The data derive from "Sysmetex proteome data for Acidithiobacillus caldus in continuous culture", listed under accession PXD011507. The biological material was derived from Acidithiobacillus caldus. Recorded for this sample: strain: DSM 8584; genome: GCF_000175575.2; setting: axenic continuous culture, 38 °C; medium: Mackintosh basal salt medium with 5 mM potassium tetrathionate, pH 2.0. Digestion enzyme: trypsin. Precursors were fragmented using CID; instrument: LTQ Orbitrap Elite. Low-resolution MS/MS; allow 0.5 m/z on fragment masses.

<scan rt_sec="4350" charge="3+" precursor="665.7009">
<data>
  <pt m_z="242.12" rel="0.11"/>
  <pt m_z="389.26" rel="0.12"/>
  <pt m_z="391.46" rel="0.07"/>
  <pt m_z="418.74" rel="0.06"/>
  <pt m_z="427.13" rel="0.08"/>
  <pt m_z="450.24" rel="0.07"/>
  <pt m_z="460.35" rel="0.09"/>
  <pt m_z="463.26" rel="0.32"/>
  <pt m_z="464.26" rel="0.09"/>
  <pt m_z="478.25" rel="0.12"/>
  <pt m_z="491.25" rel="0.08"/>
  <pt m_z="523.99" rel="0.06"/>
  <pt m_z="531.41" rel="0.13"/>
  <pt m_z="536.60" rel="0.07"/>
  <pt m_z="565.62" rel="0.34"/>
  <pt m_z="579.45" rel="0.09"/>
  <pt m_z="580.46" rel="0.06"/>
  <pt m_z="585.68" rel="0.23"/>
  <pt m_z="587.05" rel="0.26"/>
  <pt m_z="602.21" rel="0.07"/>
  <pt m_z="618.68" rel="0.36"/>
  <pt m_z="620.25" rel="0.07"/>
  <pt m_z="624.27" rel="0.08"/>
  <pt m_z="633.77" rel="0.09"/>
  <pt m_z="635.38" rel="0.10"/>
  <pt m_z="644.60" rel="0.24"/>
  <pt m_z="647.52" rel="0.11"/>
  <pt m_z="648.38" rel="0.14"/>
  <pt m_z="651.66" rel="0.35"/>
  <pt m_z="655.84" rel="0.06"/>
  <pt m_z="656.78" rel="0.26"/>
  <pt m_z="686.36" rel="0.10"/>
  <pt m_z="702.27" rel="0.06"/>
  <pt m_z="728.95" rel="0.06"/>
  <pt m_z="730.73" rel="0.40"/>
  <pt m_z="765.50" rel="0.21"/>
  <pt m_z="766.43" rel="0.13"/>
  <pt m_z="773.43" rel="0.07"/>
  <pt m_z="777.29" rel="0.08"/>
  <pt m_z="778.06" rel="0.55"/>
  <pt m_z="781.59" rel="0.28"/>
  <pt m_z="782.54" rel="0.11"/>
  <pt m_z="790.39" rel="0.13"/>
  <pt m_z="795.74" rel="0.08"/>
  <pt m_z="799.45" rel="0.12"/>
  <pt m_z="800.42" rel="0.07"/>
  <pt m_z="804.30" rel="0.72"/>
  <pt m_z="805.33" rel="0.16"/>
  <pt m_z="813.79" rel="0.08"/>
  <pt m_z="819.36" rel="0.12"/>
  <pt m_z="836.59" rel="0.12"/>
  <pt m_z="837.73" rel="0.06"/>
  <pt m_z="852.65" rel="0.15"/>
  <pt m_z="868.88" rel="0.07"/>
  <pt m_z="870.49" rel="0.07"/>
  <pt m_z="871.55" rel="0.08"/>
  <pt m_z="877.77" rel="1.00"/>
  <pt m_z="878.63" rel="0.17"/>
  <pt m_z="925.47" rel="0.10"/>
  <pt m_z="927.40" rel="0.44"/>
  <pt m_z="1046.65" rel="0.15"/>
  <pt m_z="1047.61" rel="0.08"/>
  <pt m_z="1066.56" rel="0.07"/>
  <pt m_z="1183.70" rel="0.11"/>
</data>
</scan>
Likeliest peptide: [Carbamyl]-VVFFGRPAEIAGEYLRK, likely
Neutral mass: 1994.081 Da
Identified fragments:
579.45	y4
765.50	y6
836.59	y7
418.74	y7++
624.27	y11++
702.27	y12++
730.73	y13++
804.30	y14++
877.77	y15++
585.68	y15+++
927.40	y16++
618.68	y16+++
242.12	b2
389.26	b3
1046.65	b9
523.99	b9++
644.60	b12++
790.39	b14++
925.47	b16++
635.38	b12-H2O++
781.59	b14-H2O++
766.43	y6 13C
837.73	y7 13C
1047.61	b9 13C